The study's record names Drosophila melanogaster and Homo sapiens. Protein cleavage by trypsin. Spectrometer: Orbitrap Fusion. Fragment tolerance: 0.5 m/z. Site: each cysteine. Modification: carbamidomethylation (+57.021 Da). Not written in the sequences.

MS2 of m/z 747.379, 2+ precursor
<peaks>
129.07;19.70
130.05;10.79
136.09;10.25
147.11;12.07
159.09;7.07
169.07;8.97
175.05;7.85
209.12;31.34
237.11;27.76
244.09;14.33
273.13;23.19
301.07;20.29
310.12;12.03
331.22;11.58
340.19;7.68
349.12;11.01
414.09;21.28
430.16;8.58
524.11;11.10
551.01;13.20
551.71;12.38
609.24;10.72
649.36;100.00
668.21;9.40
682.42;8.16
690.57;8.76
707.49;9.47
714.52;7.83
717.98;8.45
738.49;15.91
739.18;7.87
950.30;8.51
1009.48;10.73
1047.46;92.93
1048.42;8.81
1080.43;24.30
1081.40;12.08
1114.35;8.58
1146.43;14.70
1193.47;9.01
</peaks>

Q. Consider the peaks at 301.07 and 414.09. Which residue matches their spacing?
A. A gap of 113.02 fits leucine or isoleucine (L/I), residue mass 113.08.

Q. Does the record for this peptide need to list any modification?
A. Nope.

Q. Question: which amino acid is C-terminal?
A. That is lysine (K).

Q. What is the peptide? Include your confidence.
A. NWLASEALHNNPK
Confidence: 0.99
Alternatives: nothing close

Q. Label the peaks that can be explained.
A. 1080.43 y(10); 273.13 a(2); 414.09 b(3); 301.07 b(2); 129.07 y(1)-H2O; 738.49 parent-H2O++; 244.09 y(2); 1081.40 y(10) 13C; 147.11 y(1); 1009.48 y(9); 609.24 y(5); 1193.47 y(11); 690.57 y(12)++; 739.18 parent-NH3++; 340.19 y(3)-H2O; 159.09 immonium W

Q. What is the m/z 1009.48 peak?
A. Peak at m/z 1009.48, assigned y(9): the last 9 residues (SEALHNNPK), charge 1+.

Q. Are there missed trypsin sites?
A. Missed sites: 0.